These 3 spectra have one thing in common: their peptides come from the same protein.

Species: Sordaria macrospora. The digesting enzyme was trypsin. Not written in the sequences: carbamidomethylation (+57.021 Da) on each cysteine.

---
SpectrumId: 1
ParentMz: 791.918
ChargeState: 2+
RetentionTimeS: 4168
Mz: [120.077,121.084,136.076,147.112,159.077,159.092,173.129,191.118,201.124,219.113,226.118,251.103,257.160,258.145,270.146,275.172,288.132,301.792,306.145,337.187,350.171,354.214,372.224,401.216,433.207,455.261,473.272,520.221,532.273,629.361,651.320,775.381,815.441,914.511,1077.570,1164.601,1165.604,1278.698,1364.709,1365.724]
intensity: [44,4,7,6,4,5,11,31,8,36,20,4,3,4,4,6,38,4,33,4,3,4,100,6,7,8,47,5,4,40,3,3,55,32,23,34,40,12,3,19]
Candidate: FASLSYVWGVTPQK [very high]
Marked peaks:
m/z 136.076: immonium Y
m/z 147.112: y1
m/z 159.077: int. AS
m/z 159.092: immonium W
m/z 173.129: int. SL-CO
m/z 191.118: a2
m/z 201.124: int. SL
m/z 219.113: b2
m/z 226.118: int. PQ
m/z 251.103: int. SY
m/z 257.160: y2-H2O
m/z 258.145: y2-NH3
m/z 275.172: y2
m/z 288.132: b3-H2O
m/z 306.145: b3
m/z 350.171: int. SYV
m/z 354.214: y3-H2O
m/z 372.224: y3
m/z 401.216: b4-H2O
m/z 455.261: y4-H2O
m/z 473.272: y4
m/z 629.361: y6
m/z 651.320: b6-H2O
m/z 815.441: y7
m/z 914.511: y8
m/z 1077.570: y9
m/z 1164.601: y10
m/z 1165.604: y10 isotope
m/z 1364.709: y12

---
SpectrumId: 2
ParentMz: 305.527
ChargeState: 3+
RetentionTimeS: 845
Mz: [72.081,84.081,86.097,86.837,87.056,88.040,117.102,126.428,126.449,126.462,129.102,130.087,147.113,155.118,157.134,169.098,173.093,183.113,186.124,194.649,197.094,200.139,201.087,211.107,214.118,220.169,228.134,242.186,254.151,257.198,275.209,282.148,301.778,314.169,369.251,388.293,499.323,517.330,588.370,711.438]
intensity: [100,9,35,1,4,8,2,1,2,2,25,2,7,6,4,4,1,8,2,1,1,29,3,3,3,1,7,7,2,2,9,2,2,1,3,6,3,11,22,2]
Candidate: VNLAEIKK [very high]
Marked peaks:
m/z 72.081: immonium V
m/z 84.081: immonium K-NH3
m/z 86.097: immonium L/I
m/z 87.056: immonium N
m/z 129.102: y1-H2O
m/z 130.087: y1-NH3
m/z 147.113: y1
m/z 173.093: int. AE-CO
m/z 186.124: a2
m/z 194.649: y3++
m/z 197.094: b2-NH3
m/z 200.139: int. NL-CO
m/z 201.087: int. AE
m/z 214.118: b2
m/z 228.134: int. NL
m/z 242.186: int. IK
m/z 257.198: y2-H2O
m/z 275.209: y2
m/z 314.169: int. LAE
m/z 388.293: y3
m/z 499.323: y4-H2O
m/z 517.330: y4
m/z 588.370: y5

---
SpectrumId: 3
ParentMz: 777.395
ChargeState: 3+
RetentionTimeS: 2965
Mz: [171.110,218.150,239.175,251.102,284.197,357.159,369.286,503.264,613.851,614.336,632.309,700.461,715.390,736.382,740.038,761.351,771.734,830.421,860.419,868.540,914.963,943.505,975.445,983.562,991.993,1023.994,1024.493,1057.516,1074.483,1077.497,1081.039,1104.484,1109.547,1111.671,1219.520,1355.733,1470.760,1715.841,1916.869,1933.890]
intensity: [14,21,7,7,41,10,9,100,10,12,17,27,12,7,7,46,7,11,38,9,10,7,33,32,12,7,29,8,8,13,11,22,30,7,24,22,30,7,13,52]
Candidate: LGLLFRPADKDEDVEEPGMAK [very high]
Marked peaks:
m/z 218.150: y2
m/z 284.197: b3
m/z 357.159: int. PGMA
m/z 503.264: y5
m/z 613.851: b11++
m/z 632.309: y6
m/z 761.351: y7
m/z 860.419: y8
m/z 868.540: b8
m/z 975.445: y9
m/z 983.562: b9
m/z 1023.994: y18++
m/z 1104.484: y10
m/z 1111.671: b10
m/z 1219.520: y11
m/z 1355.733: b12
m/z 1470.760: b13
m/z 1916.869: y17-NH3
m/z 1933.890: y17

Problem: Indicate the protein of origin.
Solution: Heterokaryon incompatibility domain-containing protein (SMACR_08522, A0A8S8ZHQ2).

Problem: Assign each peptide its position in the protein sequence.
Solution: LGLLFRPADKDEDVEEPGMAK (177-197), FASLSYVWGVTPQK (326-339), VNLAEIKK (835-842).

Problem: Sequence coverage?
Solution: 5% coverage, from 43 of 858 residues.